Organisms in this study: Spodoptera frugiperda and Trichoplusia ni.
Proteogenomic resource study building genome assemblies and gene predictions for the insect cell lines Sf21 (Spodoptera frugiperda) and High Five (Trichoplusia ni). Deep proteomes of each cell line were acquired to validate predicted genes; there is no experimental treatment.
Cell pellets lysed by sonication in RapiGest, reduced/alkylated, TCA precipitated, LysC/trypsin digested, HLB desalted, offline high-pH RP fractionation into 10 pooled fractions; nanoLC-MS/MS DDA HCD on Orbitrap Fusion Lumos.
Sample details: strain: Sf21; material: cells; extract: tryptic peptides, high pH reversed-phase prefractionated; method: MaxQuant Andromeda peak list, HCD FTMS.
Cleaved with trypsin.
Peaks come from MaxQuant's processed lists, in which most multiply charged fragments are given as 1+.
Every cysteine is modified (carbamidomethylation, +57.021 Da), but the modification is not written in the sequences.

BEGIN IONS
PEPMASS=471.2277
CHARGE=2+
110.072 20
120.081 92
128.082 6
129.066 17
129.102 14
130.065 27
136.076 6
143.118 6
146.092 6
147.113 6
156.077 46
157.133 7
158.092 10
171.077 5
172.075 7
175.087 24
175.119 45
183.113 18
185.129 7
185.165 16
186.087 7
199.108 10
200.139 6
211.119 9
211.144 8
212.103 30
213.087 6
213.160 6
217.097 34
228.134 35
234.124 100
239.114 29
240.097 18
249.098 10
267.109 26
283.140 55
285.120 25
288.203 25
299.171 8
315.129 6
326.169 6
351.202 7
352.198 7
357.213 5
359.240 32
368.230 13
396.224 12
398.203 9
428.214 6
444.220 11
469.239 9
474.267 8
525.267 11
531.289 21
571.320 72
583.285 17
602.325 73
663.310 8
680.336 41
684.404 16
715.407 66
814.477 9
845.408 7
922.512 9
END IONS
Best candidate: NFPNAIEH (confidence 99%)
Modified residues: none | Elemental formula: C42H60N12O13 | Theoretical neutral mass: 940.4403 Da | Matched intensity: 37% | Backbone bonds with an ion: 6 of 7 | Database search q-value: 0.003 | Termini: one end was not made by the enzyme | Stretches of unproven order: N1-F2
Assignments: imm(H) = 110.072, imm(F) = 120.081, y1 = 156.077, a2 = 234.124, y2-H2O = 267.109, y5-H2O(2+) = 283.140, y2 = 285.120, internal NAI = 299.171, internal PNAI = 396.224, y3 = 398.203, internal NAIE = 428.214, y4 = 469.239, internal PNAIE = 525.267, y5 = 583.285, y6-NH3 = 663.310, y6 = 680.336